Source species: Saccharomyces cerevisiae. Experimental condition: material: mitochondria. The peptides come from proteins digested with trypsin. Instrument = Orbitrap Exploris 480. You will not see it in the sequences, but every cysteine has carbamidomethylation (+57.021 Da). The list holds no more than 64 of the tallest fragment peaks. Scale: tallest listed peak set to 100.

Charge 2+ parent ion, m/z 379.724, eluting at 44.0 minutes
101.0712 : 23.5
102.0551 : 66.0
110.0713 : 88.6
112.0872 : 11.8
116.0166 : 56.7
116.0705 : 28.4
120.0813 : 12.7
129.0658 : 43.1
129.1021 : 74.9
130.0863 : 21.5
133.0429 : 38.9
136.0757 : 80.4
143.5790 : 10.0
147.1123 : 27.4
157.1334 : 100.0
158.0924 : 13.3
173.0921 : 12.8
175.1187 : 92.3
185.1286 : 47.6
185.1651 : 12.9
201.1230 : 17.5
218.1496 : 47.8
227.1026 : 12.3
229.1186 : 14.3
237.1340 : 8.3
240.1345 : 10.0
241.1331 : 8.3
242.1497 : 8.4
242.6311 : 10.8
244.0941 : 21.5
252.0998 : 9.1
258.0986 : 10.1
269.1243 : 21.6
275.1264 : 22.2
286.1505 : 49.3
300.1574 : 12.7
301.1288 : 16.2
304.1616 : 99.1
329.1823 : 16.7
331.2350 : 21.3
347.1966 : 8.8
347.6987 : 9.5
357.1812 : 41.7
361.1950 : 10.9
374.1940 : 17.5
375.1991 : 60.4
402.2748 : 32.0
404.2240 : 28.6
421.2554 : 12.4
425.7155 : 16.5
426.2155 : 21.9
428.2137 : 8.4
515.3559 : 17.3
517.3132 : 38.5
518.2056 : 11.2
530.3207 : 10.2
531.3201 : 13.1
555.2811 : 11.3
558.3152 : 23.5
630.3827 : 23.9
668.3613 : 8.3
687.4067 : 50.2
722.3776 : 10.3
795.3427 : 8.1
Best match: AGIDALAK, probability 99%
PTMs: none
Protein match: Peroxisomal 2,4-dienoyl-CoA reductase SPS19 [(3E)-enoyl-CoA-producing] (SPS19, P32573)
Residues: 181-188
Taxon: Saccharomyces cerevisiae
Measured neutral mass: 757.433 Da
Ion assignments: 101.0712 (a2), 129.0658 (b2), 129.1021 (y1-H2O), 130.0863 (y1-NH3), 147.1123 (y1), 201.1230 (y2-NH3), 218.1496 (y2), 242.1497 (b3), 300.1574 (IDA internal), 329.1823 (a4), 331.2350 (y3), 357.1812 (b4), 402.2748 (y4), 428.2137 (b5), 630.3827 (y6), 687.4067 (y7)